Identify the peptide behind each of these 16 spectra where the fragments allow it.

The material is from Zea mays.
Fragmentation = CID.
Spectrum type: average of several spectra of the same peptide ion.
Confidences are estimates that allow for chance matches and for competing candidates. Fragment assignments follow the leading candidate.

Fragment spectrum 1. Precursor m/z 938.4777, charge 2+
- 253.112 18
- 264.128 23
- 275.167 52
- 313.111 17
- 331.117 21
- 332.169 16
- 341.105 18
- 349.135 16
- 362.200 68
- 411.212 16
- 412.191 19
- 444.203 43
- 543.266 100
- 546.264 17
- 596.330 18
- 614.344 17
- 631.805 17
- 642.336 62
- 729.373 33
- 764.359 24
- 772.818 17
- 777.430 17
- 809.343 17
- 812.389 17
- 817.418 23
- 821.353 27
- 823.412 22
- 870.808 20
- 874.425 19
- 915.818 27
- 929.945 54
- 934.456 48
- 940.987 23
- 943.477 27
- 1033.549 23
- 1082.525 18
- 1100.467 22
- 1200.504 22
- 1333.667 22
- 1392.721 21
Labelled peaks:
275.167	y3 +AGK
362.200	y4 +S
934.456	y9
1033.549	y10 +V
1333.667	y13 +VSN
543.266	b5
642.336	b6 +V
729.373	b7 +S
614.344	a6
929.945	p-NH3^2
313.111	internal N[Deamidated]SQ-H2O
331.117	internal N[Deamidated]SQ
444.203	internal N[Deamidated]SQL
Candidates: {"VN[Deamidated]SQLVSNVC[Carbamidomethyl]LDAISAGK": "75%", "VNSQ[Deamidated]LVSNVC[Carbamidomethyl]LDAISAGK": "15%"}

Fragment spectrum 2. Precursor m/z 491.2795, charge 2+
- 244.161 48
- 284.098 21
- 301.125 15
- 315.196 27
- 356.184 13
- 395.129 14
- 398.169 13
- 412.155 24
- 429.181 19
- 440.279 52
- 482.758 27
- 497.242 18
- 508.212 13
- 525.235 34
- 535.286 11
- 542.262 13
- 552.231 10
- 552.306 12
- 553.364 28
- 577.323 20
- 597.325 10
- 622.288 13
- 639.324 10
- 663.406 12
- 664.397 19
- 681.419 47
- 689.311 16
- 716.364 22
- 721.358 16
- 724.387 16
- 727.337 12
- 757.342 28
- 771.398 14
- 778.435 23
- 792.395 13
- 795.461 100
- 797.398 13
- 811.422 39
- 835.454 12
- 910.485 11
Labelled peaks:
244.161	y2 +PK
440.279	y4 +PV
553.364	y5 +L
681.419	y6 +Q
795.461	y7 +N
301.125	b2 +WN
429.181	b3 +Q
542.262	b4 +L
639.324	b5 +P
664.397	y6-NH3
778.435	y7-NH3
284.098	b2-NH3
412.155	b3-NH3
525.235	b4-NH3
622.288	b5-NH3
721.358	b6-NH3
482.758	p-NH3^2
356.184	internal NQL
Candidates: {"WNQLPVPK": "99%"}
Bonds covered: 6 of 7; Residues whose order the peaks leave open: P7-K8

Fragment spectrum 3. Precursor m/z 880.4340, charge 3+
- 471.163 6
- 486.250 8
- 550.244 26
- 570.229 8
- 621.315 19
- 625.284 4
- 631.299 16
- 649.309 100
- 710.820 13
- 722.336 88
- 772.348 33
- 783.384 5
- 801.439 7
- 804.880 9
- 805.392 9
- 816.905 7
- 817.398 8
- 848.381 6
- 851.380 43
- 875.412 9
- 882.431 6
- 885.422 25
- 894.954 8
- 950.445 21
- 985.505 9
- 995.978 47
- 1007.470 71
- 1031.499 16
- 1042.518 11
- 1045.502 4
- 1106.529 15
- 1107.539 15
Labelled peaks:
625.284	y5
722.336	y6 +P
851.380	y7 +E
950.445	y8 +V
1007.470	y9 +G
1106.529	y10 +V
804.880	y14^2
995.978	y18^2
1045.502	y19^2 +V
550.244	b5
649.309	b6 +V
1031.499	b10
631.299	b6-H2O
621.315	a6
805.392	y14^2 M+1
1107.539	y10 M+1
Candidates: {"YDSALVPDGLPYEIVGVEPGETYR": "90%"}
Bonds covered: 9 of 23; Residues whose order the peaks leave open: Y1-L5, P7-L10, P11-I14, G20-R24

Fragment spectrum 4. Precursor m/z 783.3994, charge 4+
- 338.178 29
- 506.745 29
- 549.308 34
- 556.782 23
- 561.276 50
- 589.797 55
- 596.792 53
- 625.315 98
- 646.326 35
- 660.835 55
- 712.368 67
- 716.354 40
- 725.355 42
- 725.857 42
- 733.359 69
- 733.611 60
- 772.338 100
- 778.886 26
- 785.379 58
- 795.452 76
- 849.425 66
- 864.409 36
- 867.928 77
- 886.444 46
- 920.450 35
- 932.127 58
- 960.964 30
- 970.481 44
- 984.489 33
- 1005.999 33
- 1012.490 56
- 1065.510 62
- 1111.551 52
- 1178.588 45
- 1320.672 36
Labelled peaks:
549.308	y4
712.368	y5 +Y
849.425	y6 +H
1012.490	y7 +Y
506.745	y7^2
1111.551	y8 +V
920.450	y14^2
716.354	y17^3 +HAV
733.359	y25^4
338.178	b3 +VTH
984.489	b10
561.276	b11^2 +H
596.792	b12^2 +A
646.326	b13^2 +V
867.928	b17^2
960.964	b18^2 +W
1065.510	y17-NH3^2
778.886	p-H2O^4
733.611	y25^4 M+1
Candidates: {"VTHHGAQGPVHAVLSENWVVYHYFNLR": "90%"}
Bonds covered: 13 of 26; Residues whose order the peaks leave open: V1-T2, H4-V10, L14-N17, F24-R27

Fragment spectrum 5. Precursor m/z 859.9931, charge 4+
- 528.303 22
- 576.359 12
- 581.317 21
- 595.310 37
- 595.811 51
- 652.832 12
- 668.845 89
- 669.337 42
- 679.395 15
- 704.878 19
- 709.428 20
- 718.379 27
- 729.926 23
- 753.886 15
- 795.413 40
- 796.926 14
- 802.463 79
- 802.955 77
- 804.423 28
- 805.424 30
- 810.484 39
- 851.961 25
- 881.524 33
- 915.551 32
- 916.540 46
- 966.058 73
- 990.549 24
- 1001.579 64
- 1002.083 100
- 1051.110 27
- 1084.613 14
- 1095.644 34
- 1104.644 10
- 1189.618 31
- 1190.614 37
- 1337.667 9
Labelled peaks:
709.428	y6
810.484	y7 +T
881.524	y8 +A
1095.644	y10 +TL
679.395	y12^2 +YV
802.463	y14^2 +FV
915.551	y16^2 +LL
966.058	y17^2 +T
1001.579	y18^2 +A
1051.110	y19^2 +V
1189.618	b10
595.310	b10^2
668.845	b11^2 +F
718.379	b12^2 +V
753.886	b13^2 +A
804.423	b14^2 +T
795.413	b14-H2O^2
851.961	b15-H2O^2
595.811	b10^2 M+1
669.337	b11^2 M+1
802.955	y14^2 M+1
1002.083	y18^2 M+1
1190.614	b10 M+1
Candidates: {"WSLYRAVIAEFVATLLFVYVTLATVIGHKR": "90%"}
Bonds covered: 11 of 29; Residues whose order the peaks leave open: W1-E10, F17-V18, Y19-V20, T21-L22, V25-R30

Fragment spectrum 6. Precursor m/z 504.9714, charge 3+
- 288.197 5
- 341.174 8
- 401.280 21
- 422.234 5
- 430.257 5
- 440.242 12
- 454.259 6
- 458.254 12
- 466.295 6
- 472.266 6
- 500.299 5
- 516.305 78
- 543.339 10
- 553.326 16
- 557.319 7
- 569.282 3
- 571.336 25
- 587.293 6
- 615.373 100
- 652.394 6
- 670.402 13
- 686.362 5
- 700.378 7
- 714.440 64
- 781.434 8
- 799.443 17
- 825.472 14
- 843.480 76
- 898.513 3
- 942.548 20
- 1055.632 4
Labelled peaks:
288.197	y2 +IR
401.280	y3 +I
516.305	y4 +D
615.373	y5 +V
714.440	y6 +V
843.480	y7 +E
942.548	y8 +V
1055.632	y9 +L
458.254	b5
571.336	b6 +L
670.402	b7 +V
799.443	b8 +E
898.513	b9 +V
825.472	y7-H2O
440.242	b5-H2O
553.326	b6-H2O
652.394	b7-H2O
781.434	b8-H2O
430.257	a5
543.339	a6
Candidates: {"VLASSLVEVVDIIR": "99%"}
Bonds covered: 8 of 13; Residues whose order the peaks leave open: V1-S5, I13-R14

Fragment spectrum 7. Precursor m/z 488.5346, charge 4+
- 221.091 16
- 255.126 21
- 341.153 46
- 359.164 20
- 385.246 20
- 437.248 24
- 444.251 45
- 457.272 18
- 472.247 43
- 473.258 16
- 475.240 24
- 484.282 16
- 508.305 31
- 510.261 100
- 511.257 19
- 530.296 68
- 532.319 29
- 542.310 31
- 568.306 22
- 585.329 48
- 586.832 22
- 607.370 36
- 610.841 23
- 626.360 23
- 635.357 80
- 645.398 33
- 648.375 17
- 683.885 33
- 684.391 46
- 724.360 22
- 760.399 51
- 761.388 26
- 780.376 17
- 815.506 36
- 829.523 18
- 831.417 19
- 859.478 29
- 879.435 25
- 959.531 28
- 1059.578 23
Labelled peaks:
510.261	y4
760.399	y6 +HL
859.478	y7 +V
1059.578	y9 +TV
530.296	y9^2
586.832	y10^2 +I
635.357	y11^2 +P
683.885	y12^2 +P
359.164	b3 +WTA
472.247	b4 +L
585.329	b5 +I
626.360	y11-H2O^2
341.153	b3-H2O
444.251	a4
437.248	internal TVVH
508.305	internal PPITV
607.370	internal PPITVV
473.258	b4 M+1
511.257	y4 M+1
684.391	y12^2 M+1
Candidates: {"WTALIPPITVVHLPEHK": "99%"}
Bonds covered: 9 of 16; Residues whose order the peaks leave open: W1-A3, T9-V10, H12-L13, P14-K17

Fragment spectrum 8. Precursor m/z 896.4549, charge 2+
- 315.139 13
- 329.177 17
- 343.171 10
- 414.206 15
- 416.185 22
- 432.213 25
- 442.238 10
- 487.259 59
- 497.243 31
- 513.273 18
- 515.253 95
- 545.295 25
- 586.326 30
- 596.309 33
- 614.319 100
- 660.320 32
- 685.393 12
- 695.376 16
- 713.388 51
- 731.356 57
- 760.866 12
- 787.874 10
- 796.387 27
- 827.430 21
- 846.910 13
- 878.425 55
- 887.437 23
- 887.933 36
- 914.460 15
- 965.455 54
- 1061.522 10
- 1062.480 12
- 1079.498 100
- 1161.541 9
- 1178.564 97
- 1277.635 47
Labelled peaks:
432.213	y3 +EQR
545.295	y4 +L
660.320	y5 +D
731.356	y6 +A
878.425	y7 +F
965.455	y8 +S
1079.498	y9 +N
1178.564	y10 +V
1277.635	y11 +V
760.866	y13^2 +GW
796.387	y14^2 +A
846.910	y15^2 +T
329.177	b4
515.253	b5 +W
614.319	b6 +V
713.388	b7 +V
827.430	b8 +N
914.460	b9 +S
1061.522	b10 +F
414.206	y3-H2O
1062.480	y9-NH3
1161.541	y10-NH3
787.874	y14-NH3^2
497.243	b5-H2O
596.309	b6-H2O
695.376	b7-H2O
487.259	a5
586.326	a6
685.393	a7
887.437	p-H2O^2
887.933	p-NH3^2
315.139	internal AGW
343.171	internal GWV
416.185	internal TAGW
442.238	internal GWVV
Candidates: {"VTAGWVVNSFADLEQR": "99%"}
Bonds covered: 13 of 15; Residues whose order the peaks leave open: E14-R16

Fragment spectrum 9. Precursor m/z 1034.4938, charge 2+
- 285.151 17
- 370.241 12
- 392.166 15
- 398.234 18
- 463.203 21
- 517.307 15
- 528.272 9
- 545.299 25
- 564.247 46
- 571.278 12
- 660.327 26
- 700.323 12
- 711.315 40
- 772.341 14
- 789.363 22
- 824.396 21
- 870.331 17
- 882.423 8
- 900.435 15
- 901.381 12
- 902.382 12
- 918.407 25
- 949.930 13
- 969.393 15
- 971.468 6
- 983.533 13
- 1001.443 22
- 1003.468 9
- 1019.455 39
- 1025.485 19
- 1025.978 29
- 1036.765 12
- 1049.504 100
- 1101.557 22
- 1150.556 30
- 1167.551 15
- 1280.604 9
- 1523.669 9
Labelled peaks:
392.166	y3 +C[Carbamidomethyl]GR
463.203	y4 +A
564.247	y5 +T
711.315	y6 +F
824.396	y7 +L
1049.504	y9 +PQ
1150.556	y10 +T
1523.669	y13 +DEE
285.151	b3 +VAN
398.234	b4 +L
545.299	b5 +F
660.327	b6 +D
789.363	b7 +E
918.407	b8 +E
1019.455	b9 +T
528.272	b5-NH3
772.341	b7-NH3
901.381	b8-NH3
1001.443	b9-H2O
370.241	a4
517.307	a5
1025.485	p-H2O^2
902.382	b8-NH3 M+1
1025.978	p-H2O^2 M+1
Candidates: {"VANLFDEETPQLFTAC[Carbamidomethyl]GR": "99%"}
Bonds covered: 12 of 17; Residues whose order the peaks leave open: V1-N3, P10-Q11, C16-R18

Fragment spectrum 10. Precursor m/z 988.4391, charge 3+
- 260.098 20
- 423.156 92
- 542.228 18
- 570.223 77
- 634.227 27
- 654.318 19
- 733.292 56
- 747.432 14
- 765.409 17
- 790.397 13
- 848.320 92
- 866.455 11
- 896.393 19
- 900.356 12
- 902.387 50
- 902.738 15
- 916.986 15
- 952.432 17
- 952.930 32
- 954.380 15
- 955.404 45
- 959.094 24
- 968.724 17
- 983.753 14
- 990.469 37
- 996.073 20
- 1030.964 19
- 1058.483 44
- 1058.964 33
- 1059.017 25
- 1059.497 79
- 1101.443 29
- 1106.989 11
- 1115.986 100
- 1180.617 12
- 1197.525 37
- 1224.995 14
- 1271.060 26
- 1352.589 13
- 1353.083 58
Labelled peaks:
765.409	y6
654.318	y11^2
952.432	y16^2
1058.483	y18^2 +PD
1115.986	y19^2 +D
1197.525	y20^2 +Y
1271.060	y21^2 +F
1352.589	y22^2 +Y
955.404	y23^3 +C[Carbamidomethyl]
260.098	b2 +VC[Carbamidomethyl]
423.156	b3 +Y
570.223	b4 +F
733.292	b5 +Y
848.320	b6 +D
1106.989	y19-H2O^2
542.228	a4
634.227	internal C[Carbamidomethyl]YFY
952.930	y16^2 M+1
Candidates: {"VC[Carbamidomethyl]YFYDPDVGNYYYGQGHPMKPHR": "90%"}
Bonds covered: 9 of 23; Residues whose order the peaks leave open: P7-D8, V9-Y13, Y14-H18, P19-R24

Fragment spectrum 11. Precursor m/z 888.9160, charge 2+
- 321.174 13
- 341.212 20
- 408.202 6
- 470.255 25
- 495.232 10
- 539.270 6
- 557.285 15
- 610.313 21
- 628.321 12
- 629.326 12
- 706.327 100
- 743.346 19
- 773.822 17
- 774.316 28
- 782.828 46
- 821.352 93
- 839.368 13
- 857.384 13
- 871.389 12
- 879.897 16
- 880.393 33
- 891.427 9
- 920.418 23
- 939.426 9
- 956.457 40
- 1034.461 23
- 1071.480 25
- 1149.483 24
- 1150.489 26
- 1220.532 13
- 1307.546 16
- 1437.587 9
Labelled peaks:
321.174	y3 +SSK
408.202	y4 +S
495.232	y5 +S
706.327	y7 +PN
821.352	y8 +D
920.418	y9 +V
1034.461	y10 +N
1149.483	y11 +D
1220.532	y12 +A
1307.546	y13 +S
782.828	y15^2 +QE
839.368	y16^2 +L
341.212	b3 +VLQ
470.255	b4 +E
557.285	b5 +S
628.321	b6 +A
743.346	b7 +D
857.384	b8 +N
956.457	b9 +V
1071.480	b10 +D
773.822	y15-H2O^2
774.316	y15-NH3^2
539.270	b5-H2O
610.313	b6-H2O
939.426	b9-NH3
879.897	p-H2O^2
880.393	p-NH3^2
1150.489	y11 M+1
Candidates: {"VLQESADNVDPNSSSSK": "99%"}
Bonds covered: 13 of 16; Residues whose order the peaks leave open: P11-N12, S15-K17

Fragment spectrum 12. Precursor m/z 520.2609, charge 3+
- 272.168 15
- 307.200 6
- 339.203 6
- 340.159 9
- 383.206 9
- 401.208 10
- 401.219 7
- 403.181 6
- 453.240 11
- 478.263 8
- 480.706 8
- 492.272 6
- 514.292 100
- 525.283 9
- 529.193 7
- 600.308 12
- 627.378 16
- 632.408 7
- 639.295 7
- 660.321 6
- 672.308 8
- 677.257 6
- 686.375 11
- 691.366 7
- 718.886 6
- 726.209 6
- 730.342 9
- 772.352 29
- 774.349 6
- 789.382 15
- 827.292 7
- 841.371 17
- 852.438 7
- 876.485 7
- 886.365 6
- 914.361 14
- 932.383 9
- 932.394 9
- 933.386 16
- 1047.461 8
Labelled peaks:
272.168	y2 +PR
401.208	y3 +E
514.292	y4 +L
627.378	y5 +I
340.159	b3 +TTH
453.240	b4 +I
600.308	b5 +F
772.352	b7 +GD
932.394	b8 +C[Carbamidomethyl]
383.206	y3-H2O
914.361	b8-H2O
Candidates: {"TTHIFGDC[Carbamidomethyl]ILEPR": "99%"}
Bonds covered: 8 of 12; Residues whose order the peaks leave open: T1-H3, G6-D7, P12-R13

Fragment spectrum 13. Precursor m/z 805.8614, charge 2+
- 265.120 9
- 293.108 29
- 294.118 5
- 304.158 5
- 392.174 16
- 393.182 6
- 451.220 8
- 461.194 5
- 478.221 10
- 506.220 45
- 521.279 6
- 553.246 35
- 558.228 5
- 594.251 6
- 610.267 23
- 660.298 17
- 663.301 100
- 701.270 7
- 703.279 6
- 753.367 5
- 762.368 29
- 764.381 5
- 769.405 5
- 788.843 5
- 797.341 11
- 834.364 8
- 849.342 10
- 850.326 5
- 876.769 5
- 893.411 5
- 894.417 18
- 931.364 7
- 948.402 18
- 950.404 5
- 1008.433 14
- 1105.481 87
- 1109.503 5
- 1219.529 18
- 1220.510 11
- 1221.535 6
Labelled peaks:
304.158	y2 +ER
451.220	y3 +F
663.301	y5 +PD
762.368	y6 +V
893.411	y7 +M
1008.433	y8 +D
1105.481	y9 +P
553.246	y9^2
1219.529	y10 +N
610.267	y10^2
293.108	b2 +YE
392.174	b3 +V
506.220	b4 +N
849.342	b7 +PDM
948.402	b8 +V
701.270	b6-NH3
931.364	b8-NH3
265.120	a2
478.221	a4
797.341	p-NH3^2
393.182	b3 M+1
Candidates: {"YEVNPDMVPDFER": "99%"}
Bonds covered: 9 of 12; Residues whose order the peaks leave open: Y1-E2, P9-D10, E12-R13

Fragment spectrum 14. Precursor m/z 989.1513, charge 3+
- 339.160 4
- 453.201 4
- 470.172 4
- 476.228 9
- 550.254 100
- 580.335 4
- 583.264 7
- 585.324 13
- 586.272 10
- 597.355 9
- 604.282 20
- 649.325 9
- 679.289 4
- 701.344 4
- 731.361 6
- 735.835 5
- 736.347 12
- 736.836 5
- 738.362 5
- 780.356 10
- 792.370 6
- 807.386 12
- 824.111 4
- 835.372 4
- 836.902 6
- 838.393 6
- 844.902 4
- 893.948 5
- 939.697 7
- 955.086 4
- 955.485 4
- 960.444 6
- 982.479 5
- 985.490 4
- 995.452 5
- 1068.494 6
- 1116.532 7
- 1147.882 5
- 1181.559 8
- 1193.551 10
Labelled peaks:
453.201	y3 +YDR
550.254	y4 +P
649.325	y5 +V
736.347	y6 +S
807.386	y7 +A
1181.559	y21^2
476.228	b5
604.282	b6 +Q
701.344	b7 +P
960.444	b9 +VC[Carbamidomethyl]
586.272	b6-H2O
Candidates: {"TTTTAQPVC[Carbamidomethyl]AQESLALLNC[Carbamidomethyl]VASVPYDR": "90%"}
Bonds covered: 9 of 26; Residues whose order the peaks leave open: T1-A5, V8-C9, A10-V20, Y25-R27

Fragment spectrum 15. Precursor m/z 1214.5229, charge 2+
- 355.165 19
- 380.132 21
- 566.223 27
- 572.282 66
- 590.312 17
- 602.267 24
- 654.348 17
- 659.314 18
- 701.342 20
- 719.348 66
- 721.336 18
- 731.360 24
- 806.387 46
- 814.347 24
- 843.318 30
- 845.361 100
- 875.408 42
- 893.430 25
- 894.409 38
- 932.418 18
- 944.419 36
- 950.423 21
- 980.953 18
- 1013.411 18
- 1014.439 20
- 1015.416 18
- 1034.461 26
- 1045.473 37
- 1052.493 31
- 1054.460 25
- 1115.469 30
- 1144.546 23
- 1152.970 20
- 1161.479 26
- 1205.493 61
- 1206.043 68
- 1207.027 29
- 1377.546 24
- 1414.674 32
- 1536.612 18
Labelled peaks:
814.347	y6
1205.493	y9 +FDE
1377.546	y11 +GD
572.282	b5
719.348	b6 +F
806.387	b7 +S
893.430	b8 +S
950.423	b9 +G
701.342	b6-H2O
875.408	b8-H2O
932.418	b9-H2O
1206.043	p-NH3^2
Candidates: {"TVEELFSSGTGDFDEEEM[Oxidation]YVK": "90%"}
Bonds covered: 8 of 20; Residues whose order the peaks leave open: T1-L5, G11-D12, F13-E15, E16-K21

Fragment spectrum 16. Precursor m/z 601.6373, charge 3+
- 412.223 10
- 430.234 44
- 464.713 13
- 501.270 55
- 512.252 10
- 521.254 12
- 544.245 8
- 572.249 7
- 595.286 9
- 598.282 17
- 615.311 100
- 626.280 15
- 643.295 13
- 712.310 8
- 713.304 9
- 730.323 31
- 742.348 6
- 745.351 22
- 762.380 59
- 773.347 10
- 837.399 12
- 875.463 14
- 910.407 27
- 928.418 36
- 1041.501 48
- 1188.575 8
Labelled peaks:
430.234	y4
501.270	y5 +A
615.311	y6 +N
762.380	y7 +F
875.463	y8 +L
572.249	b4
643.295	b5 +A
730.323	b6 +S
928.418	b8 +PT
464.713	b8^2
1041.501	b9 +L
521.254	b9^2
1188.575	b10 +F
412.223	y4-H2O
598.282	y6-NH3
745.351	y7-NH3
712.310	b6-H2O
910.407	b8-H2O
512.252	b9-H2O^2
Candidates: {"WFTHASPTLFNAGTPR": "99%"}
Bonds covered: 8 of 15; Residues whose order the peaks leave open: W1-H4, P7-T8, G13-R16